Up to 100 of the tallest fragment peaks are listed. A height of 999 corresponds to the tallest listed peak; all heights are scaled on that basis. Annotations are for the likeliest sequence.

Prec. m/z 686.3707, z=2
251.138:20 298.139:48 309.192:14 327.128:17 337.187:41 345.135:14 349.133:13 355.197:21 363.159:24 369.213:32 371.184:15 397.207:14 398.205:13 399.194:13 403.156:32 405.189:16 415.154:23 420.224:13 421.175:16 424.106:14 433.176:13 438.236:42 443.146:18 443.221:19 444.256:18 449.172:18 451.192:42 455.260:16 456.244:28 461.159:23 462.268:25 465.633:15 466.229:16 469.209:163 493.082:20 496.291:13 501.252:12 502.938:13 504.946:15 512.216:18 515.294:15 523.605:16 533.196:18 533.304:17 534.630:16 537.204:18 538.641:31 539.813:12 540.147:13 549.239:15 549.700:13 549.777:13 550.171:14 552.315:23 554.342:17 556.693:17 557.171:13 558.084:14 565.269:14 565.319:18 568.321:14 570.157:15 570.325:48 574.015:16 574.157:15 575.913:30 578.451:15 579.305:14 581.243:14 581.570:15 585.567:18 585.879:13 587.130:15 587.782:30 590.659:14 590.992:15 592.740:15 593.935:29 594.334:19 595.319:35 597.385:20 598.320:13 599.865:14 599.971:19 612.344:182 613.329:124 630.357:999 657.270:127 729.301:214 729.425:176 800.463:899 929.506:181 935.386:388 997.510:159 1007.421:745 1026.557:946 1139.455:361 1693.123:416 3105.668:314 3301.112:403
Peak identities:
462.27	y4
533.30	y5
630.36	y6
729.43	y7
800.46	y8
929.51	y9
1026.56	y10
579.31	y11++
997.51	b10
444.26	y4-H2O
515.29	y5-H2O
612.34	y6-H2O
613.33	y6-NH3
298.14	int(PEA)
355.20	int(VPAS)
397.21	int(PEAV)
456.24	int(PASVT)
Leading candidate: ITMPEAVPASVTR [confident, 99%]
PTMs: none; Molecular formula: C59H102N16O19S; Cleavages seen: 9 of 12; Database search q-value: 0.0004; Protein's organism: Clostridioides difficile

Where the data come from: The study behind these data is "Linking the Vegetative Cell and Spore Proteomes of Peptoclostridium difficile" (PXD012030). Source species: Clostridioides difficile 630. Experimental condition: strain: 630; method: 15N metabolic labelling; ZIC-HILIC fractionation; nanoLC FT-ICR MS/MS. The peptides come from proteins digested with trypsin.